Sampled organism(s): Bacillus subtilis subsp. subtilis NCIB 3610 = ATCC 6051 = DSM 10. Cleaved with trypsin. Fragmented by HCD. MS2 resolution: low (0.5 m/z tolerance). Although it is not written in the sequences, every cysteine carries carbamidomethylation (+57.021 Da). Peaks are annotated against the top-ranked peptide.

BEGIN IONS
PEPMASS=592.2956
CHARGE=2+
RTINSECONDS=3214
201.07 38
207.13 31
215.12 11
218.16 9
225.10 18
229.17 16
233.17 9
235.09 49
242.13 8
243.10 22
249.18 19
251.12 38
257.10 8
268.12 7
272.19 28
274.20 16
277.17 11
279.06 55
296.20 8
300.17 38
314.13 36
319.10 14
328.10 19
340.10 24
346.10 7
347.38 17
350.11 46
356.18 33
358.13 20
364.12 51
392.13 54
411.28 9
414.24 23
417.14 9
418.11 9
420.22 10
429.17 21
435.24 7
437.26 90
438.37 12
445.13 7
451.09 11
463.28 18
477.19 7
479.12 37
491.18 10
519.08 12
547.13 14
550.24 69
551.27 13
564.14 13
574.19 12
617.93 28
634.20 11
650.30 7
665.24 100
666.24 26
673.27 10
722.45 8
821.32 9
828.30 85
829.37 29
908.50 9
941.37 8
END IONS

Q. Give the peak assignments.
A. 665.24 = y5, 437.26 = y3, 828.30 = y6, 550.24 = y4, 356.18 = b3, 829.37 = y6 isotope, 666.24 = y5 isotope, 243.10 = b2, 328.10 = a3, 225.10 = b2-H2O, 274.20 = y2, 551.27 = y4 isotope, 438.37 = y3 isotope, 519.08 = b4, 215.12 = a2, 634.20 = b5, 420.22 = y3-NH3, 257.10 = y2-NH3, 941.37 = y7

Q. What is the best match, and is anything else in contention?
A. [-17.0265]-QMIYDIYVR
Match probability: 99%

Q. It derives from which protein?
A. HTH-type transcriptional regulator PchR (pchR, P40762), residues 7 to 15.

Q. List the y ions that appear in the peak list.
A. y2, y3, y4, y5, y6 and y7.